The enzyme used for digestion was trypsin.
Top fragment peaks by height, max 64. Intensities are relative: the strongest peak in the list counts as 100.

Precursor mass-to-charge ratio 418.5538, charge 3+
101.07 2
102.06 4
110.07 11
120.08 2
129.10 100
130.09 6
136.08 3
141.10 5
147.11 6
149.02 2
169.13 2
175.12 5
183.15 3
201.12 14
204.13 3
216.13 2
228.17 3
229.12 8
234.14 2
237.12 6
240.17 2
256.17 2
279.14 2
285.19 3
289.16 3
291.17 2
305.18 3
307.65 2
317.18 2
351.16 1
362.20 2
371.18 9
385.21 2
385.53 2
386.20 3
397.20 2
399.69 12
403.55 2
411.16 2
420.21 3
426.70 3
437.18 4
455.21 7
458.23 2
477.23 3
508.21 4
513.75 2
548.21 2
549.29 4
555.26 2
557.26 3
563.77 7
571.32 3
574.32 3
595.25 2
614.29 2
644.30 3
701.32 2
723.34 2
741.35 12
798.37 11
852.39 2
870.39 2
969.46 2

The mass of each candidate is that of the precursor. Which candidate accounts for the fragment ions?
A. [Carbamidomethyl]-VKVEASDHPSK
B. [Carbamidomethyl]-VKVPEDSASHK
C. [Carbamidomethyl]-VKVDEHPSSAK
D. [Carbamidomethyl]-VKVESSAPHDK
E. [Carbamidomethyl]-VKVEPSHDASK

E, sequence [Carbamidomethyl]-VKVEPSHDASK.

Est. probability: 85%
Fragment ions:
ion	m/z
y1	147.11
y2	234.14
y3	305.18
y4	420.21
y5	557.26
y5^2	279.14
y6	644.30
y7	741.35
y7^2	371.18
y8	870.39
y9	969.46
y10^2	549.29
b2	285.19
y1-NH3	130.09
y2-H2O	216.13
y7-H2O	723.34
y8-H2O	852.39
y8-H2O^2	426.70
a1	129.10
internal VE-CO	201.12
internal KV	228.17
internal VE	229.12
internal SHDA	411.16
internal PSHD	437.18
internal PSHDA	508.21
internal PSHDAS	595.25
E immonium	102.06
H immonium	110.07